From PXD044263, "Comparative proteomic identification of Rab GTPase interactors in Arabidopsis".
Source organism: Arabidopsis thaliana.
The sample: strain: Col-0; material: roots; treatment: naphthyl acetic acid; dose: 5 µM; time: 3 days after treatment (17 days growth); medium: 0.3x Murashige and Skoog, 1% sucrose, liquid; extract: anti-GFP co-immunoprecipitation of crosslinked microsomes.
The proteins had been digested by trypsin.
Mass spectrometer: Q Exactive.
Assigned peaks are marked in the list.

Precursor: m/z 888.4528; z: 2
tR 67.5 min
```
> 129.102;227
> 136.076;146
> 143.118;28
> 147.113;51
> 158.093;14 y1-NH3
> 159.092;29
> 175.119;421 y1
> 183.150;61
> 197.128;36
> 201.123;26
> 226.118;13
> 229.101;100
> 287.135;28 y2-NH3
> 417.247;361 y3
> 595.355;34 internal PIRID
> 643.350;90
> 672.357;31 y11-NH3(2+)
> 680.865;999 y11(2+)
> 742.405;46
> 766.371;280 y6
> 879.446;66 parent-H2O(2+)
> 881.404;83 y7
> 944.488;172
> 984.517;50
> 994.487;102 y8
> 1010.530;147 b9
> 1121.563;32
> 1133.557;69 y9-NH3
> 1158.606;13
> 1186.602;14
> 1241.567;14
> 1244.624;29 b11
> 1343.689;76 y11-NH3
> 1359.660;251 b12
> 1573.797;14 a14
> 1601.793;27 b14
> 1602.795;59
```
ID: VSNDPIRIDFSDLER
Confidence in the match: 0.99
Mods: none
Molecular formula: C76H122N22O27
Theoretical neutral mass: 1774.8850 Da
Precursor mass error: +3.4 ppm
Explained intensity: 72%
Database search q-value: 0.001
Neutral mass: 1774.891 Da